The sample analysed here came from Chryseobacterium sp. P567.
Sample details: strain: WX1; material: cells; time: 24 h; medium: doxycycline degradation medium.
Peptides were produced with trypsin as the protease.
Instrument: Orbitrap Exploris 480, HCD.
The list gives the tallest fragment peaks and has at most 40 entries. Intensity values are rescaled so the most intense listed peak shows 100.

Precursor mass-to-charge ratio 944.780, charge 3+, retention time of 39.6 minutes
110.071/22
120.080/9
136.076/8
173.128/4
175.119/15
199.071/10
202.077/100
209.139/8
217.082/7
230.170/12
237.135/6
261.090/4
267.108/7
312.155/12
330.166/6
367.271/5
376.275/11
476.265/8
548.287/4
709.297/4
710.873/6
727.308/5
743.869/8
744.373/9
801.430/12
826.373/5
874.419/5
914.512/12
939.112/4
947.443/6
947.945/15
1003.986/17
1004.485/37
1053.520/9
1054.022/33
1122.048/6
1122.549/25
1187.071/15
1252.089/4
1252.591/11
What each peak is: 110.071 -> immonium H, 120.080 -> immonium F, 175.119 -> y1, 199.071 -> b2-H2O, 217.082 -> b2, 312.155 -> b3-H2O, 330.166 -> b3, 476.265 -> y4, 709.297 -> b6-H2O, 727.308 -> b6, 743.869 -> y13++, 744.373 -> y13++ isotope, 801.430 -> y7, 826.373 -> b7, 914.512 -> y8, 939.112 -> precursor-NH3+++, 947.443 -> y16++, 1003.986 -> y17++, 1004.485 -> y17++ isotope, 1053.520 -> y18++, 1122.048 -> y19++, 1252.089 -> y21++, 1252.591 -> y21++ isotope
Leading candidate: ESIMEHVIFMEGERDDIPVEVAMR (0.90)
Modifications: none
Share of listed intensity explained: 47%
Bond coverage: 11 of 23
Protein: DNA gyrase subunit B (gyrB, A0A3G5Z5C6)
Protein positions: 239-262
Observed mass: 2831.318 Da
Residues whose order the peaks leave open: E1-S2, M4-E5, F9-E11, G12-D16, P18-E20, V21-M23